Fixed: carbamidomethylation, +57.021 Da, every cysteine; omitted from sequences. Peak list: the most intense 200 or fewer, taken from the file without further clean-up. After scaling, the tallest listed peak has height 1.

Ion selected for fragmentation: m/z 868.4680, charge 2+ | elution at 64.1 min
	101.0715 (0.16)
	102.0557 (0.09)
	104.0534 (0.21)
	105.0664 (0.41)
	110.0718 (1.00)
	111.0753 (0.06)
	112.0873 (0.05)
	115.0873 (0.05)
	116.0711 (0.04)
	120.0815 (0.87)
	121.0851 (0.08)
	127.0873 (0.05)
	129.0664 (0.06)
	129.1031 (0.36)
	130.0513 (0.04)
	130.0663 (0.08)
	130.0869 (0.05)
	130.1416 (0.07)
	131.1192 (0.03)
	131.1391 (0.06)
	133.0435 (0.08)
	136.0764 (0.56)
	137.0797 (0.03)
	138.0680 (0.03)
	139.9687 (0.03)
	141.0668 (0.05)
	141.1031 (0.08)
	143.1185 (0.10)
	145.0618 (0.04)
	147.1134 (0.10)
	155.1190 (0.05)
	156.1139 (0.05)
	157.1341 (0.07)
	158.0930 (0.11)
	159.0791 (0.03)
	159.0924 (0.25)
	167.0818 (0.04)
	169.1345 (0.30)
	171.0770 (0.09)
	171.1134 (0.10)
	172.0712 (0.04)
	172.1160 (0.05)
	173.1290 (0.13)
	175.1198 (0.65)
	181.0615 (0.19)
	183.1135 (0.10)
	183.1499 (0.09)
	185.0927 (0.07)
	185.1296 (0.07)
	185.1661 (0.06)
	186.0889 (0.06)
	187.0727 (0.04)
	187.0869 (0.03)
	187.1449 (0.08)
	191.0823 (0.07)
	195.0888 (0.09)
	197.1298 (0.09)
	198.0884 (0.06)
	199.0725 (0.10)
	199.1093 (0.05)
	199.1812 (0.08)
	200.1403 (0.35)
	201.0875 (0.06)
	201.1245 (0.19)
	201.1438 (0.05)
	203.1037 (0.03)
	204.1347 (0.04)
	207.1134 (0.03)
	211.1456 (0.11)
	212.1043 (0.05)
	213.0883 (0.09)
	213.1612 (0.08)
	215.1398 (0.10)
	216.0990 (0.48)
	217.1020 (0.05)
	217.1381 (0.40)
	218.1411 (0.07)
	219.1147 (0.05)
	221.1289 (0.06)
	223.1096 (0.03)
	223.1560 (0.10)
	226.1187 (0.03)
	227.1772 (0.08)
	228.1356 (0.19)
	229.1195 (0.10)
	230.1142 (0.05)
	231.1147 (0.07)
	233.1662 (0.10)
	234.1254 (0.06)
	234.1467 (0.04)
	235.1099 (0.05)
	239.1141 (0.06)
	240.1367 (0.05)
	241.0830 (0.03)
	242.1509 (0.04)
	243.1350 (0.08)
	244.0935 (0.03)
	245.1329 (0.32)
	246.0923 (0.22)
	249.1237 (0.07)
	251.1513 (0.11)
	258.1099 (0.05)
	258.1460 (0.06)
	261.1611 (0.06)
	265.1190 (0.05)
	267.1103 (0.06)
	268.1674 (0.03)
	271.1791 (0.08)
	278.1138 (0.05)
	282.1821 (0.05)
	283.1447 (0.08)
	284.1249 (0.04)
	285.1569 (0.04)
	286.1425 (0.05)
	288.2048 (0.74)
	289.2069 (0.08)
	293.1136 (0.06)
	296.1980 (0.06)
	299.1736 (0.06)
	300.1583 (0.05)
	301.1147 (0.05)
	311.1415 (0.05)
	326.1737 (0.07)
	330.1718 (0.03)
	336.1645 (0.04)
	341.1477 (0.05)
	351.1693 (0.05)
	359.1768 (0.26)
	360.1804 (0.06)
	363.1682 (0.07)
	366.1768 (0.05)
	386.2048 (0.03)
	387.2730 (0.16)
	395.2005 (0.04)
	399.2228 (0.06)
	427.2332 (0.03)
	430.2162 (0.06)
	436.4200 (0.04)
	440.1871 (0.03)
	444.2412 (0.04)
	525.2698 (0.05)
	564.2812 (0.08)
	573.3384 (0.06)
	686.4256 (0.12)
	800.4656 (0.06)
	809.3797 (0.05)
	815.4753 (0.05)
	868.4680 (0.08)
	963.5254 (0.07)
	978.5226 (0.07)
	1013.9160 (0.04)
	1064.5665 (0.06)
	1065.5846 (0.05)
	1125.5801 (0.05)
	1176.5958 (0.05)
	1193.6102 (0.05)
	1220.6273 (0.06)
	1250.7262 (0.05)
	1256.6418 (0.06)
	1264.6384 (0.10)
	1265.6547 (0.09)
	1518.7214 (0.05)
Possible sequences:
* IMNIAETYNLGLDIR [very strong, 99%]
Chemical formula: C76H126N20O24S
Intensity explained: 27%
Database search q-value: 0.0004
Precursor neutral mass: 1734.921 Da
Order not shown by the fragments: I1-M2, I4-A5, G11-D13
Explained peaks:
  102.0557 imm. E
  104.0534 imm. M
  112.0873 imm. R-NH3
  136.0764 imm. Y
  137.0797 imm. Y isotope
  158.0930 y1-NH3+
  175.1198 y1+
  217.1381 a2+
  218.1411 a2+ isotope
  245.1329 b2+
  271.1791 y2-NH3+
  285.1569 int. NLG
  286.1425 int. GLD
  288.2048 y2+
  289.2069 y2+ isotope
  299.1736 int. NIA
  359.1768 b3+
  360.1804 b3+ isotope
  386.2048 y3-NH3+
  399.2228 int. LGLD
  430.2162 int. MNIA
  573.3384 y5+
  686.4256 y6+
  800.4656 y7+
  963.5254 y8+
  1064.5665 y9+
  1176.5958 y10-NH3+
  1193.6102 y10+

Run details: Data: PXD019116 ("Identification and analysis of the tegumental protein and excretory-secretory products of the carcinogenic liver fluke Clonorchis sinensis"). Organisms in this study: Rattus norvegicus and Clonorchis sinensis. Experimental condition: time: adult stage. Digestion was done with trypsin. The mass spectrometer used for acquisition was LTQ Orbitrap Elite.